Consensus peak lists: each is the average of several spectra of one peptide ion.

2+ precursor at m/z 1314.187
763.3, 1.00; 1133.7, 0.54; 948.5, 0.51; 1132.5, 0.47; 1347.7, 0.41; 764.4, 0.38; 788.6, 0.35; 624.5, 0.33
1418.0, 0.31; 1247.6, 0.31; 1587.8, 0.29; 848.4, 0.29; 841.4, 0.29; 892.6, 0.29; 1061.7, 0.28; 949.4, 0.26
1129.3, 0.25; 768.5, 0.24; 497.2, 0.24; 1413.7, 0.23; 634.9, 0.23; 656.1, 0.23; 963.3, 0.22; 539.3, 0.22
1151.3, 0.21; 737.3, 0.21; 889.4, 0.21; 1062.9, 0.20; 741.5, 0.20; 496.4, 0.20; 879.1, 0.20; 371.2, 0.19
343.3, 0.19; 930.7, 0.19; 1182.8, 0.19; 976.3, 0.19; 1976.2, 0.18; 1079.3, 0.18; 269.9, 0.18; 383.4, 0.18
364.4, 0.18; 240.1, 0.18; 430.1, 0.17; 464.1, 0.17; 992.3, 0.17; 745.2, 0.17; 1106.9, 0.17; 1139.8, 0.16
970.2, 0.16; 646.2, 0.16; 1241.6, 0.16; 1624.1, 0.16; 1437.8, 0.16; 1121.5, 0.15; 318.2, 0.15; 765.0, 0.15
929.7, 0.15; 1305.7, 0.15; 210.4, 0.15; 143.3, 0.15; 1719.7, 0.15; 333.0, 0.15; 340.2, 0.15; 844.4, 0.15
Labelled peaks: 333.0 -> y3 +SAR; 496.4 -> y4 +Y; 763.3 -> y7 +PGI; 948.5 -> y10 +GGA; 1061.7 -> y11 +L; 1132.5 -> y12 +A; 1247.6 -> y13 +D; 1418.0 -> y15 +AV; 1587.8 -> y17 +GL; 1129.3 -> y24^2+; 371.2 -> b4; 539.3 -> b6 +PA; 240.1 -> b3-H2O; 343.3 -> a4; 624.5 -> a7; 764.4 -> y7 iso1; 949.4 -> y10 iso1; 1062.9 -> y11 iso1
Sequences that fit:
* VTGLPAIADDSGLAVDALGGAPGIYSAR	0.90
Chemical formula: C115H187N31O39
Explained intensity: 38%
Residues the ladder does not order: V1-L4, P5-A6, I7-S11, G12-L13, A14-V15, G19-A21, P22-I24, S26-R28

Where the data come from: Origin (species): Escherichia coli. The experiment used HCD for fragmentation. MS2 resolution: low (0.5 m/z tolerance).